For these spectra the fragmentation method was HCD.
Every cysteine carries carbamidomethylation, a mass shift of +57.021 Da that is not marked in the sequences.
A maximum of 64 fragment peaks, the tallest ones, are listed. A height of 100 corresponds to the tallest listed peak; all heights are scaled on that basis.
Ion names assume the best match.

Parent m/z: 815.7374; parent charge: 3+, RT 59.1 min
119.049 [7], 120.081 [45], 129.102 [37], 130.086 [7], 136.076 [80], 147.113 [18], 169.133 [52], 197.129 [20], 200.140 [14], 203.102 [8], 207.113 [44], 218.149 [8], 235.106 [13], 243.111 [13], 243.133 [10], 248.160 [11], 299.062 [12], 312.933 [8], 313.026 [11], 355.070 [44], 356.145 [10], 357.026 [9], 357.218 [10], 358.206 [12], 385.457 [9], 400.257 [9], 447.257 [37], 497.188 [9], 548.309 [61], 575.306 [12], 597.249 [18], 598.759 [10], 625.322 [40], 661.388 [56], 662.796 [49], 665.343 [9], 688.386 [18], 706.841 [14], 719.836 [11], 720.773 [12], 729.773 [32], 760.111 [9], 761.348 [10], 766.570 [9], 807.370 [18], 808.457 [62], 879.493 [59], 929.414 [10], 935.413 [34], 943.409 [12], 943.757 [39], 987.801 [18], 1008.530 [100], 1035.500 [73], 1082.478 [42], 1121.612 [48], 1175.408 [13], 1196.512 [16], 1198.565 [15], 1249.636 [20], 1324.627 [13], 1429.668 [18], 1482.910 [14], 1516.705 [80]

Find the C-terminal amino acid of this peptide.
Lysine (K).

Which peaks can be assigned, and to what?
147.113 = y1 +K; 248.160 = y2 +T; 447.257 = y4 +AQ; 548.309 = y5 +T; 661.388 = y6 +L; 808.457 = y7 +F; 879.493 = y8 +A; 1008.530 = y9 +E; 1121.612 = y10 +L; 400.257 = b4; 935.413 = b9; 1082.478 = b10 +F; 1196.512 = b11 +N; 598.759 = b11^2; 662.796 = b12^2 +Q; 1035.500 = b19^2; 129.102 = y1-H2O; 130.086 = y1-NH3; 358.206 = y3-H2O; 243.111 = internal NQ; 243.133 = internal LE; 120.081 = imm. F

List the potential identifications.
KSIASADM(ox)DFNQLEAFLTAQTK
How sure: confident, 99%

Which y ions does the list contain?
y1, y2, y4, y5, y6, y7, y8, y9 and y10.